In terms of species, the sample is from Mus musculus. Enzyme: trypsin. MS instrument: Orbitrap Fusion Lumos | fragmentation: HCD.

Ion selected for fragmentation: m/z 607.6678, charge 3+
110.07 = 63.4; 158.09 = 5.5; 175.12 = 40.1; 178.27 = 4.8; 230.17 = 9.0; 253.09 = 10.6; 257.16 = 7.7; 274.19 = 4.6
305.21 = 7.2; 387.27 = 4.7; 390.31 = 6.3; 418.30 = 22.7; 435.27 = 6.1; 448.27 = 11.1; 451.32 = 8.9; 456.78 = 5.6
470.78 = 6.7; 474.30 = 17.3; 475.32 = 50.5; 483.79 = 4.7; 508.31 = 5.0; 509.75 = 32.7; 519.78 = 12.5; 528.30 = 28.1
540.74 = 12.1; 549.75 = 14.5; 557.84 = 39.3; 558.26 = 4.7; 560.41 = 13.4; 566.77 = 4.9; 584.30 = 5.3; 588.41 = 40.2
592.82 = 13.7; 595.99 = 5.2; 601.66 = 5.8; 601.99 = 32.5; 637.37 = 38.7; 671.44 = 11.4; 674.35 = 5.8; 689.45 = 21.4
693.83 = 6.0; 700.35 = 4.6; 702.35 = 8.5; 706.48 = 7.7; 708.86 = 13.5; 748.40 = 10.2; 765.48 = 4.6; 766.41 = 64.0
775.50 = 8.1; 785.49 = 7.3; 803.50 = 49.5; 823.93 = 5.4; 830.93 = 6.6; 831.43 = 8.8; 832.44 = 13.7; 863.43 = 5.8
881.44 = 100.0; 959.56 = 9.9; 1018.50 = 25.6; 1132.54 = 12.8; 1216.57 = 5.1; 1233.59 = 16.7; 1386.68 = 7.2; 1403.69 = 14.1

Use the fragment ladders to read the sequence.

The precursor appears at m/z 607.6678 with charge 3+; its neutral mass is 1819.982 Da.

y ladder (C-terminus first), start = water + proton (19.018):
y1 175.12: +156.10 = R
y2 274.19: +99.07 = V
y3 387.27: +113.08 = L/I
y4 474.30: +87.03 = S
y5 637.37: +163.07 = Y
y6 766.41: +129.04 = E
y7 881.44: +115.03 = D
y8 1018.50: +137.06 = H
y9 1132.54: +114.04 = N
y10 1233.59: +101.05 = T
y12 1403.69: +170.10 = a mass that would fit A + V, or G + L/I
Whole peptide (MH+) minus the last y ion: 417.30 = L/I with the terminal +304.21

b ladder from the N-terminus, baseline proton = 1.007:
b1 418.30: +417.29 = L/I with the terminal +304.21
b2 475.32: +57.02 = G
b3 588.41: +113.09 = L/I
b4 689.45: +101.04 = T
b5 803.50: +114.05 = N

The spectrum is assigned to [TMTpro]-IGITNHDEYSLVR, calculated mass 1819.975 Da. Caveat: nothing in these steps tells L from I.

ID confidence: 99%
Fragment annotation:
  881.44 y7
  766.41 y6
  110.07 immonium H
  475.32 b2
  803.50 b5
  588.41 b3
  175.12 y1
  637.37 y5
  509.75 y8++
  601.99 p-NH3+++
  528.30 b7++
  1018.50 y8
  418.30 b1
  689.45 b4
  474.30 y4
  1233.59 y10
  1403.69 y12
  592.82 b8++
  708.86 b10-H2O++
  560.41 a3
  1132.54 y9
  519.78 b7-NH3++
  671.44 b4-H2O
  253.09 int HD
  748.40 y6-H2O
  702.35 y12++
  775.50 a5
  257.16 y2-NH3
  785.49 b5-H2O
  1386.68 y12-NH3
  305.21 whole tag
  470.78 b6++
  390.31 a1
  693.83 y12-NH3++
  601.66 p-H2O+++
  674.35 b9++
  863.43 y7-H2O
  158.09 y1-NH3
  584.30 b8-NH3++
  1216.57 y10-NH3
  566.77 y9++
  387.27 y3
  558.26 y9-NH3++
  274.19 y2